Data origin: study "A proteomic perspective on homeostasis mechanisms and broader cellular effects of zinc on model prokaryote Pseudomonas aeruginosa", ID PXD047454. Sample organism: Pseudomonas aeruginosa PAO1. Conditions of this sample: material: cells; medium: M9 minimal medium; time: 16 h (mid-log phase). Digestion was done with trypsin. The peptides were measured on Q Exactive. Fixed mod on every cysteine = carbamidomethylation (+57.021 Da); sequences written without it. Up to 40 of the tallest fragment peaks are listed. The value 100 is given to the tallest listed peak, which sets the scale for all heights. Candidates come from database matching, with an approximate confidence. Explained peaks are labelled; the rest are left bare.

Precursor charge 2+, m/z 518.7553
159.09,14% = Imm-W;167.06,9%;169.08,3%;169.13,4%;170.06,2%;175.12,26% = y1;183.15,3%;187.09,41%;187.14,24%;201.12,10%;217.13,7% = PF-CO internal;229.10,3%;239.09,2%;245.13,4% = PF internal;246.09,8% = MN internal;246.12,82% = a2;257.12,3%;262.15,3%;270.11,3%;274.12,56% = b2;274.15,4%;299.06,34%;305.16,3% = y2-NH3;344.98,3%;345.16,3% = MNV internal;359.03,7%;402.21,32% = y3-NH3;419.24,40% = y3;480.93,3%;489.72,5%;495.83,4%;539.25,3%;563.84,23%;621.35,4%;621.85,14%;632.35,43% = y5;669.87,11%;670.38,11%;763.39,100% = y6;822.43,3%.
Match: SWMNVPFR
Probability: 0.95
Precursor error: +0.0 ppm
Cleavages seen: 4 of 7
From protein: Phosphoserine aminotransferase (serC, Q9HZ66)
Precursor neutral mass: 1035.496 Da
Residues whose order the peaks leave open: S1-W2, N4-V5, P6-F7